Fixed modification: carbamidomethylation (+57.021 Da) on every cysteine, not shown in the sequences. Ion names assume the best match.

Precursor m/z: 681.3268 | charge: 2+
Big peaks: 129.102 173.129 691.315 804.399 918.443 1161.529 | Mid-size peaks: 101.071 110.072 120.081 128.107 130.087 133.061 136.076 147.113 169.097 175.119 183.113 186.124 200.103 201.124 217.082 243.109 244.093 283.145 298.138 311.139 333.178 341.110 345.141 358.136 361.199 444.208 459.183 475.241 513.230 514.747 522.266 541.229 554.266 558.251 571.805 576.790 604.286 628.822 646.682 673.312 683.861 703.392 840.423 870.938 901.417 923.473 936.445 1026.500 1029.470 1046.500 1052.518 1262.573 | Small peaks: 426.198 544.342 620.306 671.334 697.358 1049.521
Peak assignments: 175.119 y1; 361.199 y2; 475.241 y3; 604.286 y4; 691.315 y5; 804.399 y6; 918.443 y7; 1046.500 y8; 1161.529 y9; 1262.573 y10; 201.124 b2; 444.208 b4; 558.251 b5; 671.334 b6; 901.417 y7-NH3; 1029.470 y8-NH3; 514.747 y8-H2O^2+; 183.113 b2-H2O; 298.138 b3-H2O; 426.198 b4-H2O; 541.229 b5-NH3; 173.129 a2; 217.082 int(TD); 243.109 int(QN); 244.093 int(DQ); 345.141 int(TDQ); 358.136 int(DQN); 459.183 int(TDQN); 101.071 imm. Q
Top hit: VTDQNISENWR
P(correct): 99%
Elemental formula: C57H88N18O21
Organism: Homo sapiens
Measured neutral mass: 1360.639 Da
Residues the ladder does not order: none

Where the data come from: The analysed material came from Homo sapiens. Experimental condition: run type: fraction series; strain: MHCC97H; material: cells; health: hepatocellular carcinoma; method: Q Exactive, data-dependent LC-MS/MS; fraction: fraction 24. Method used for fragmentation: HCD.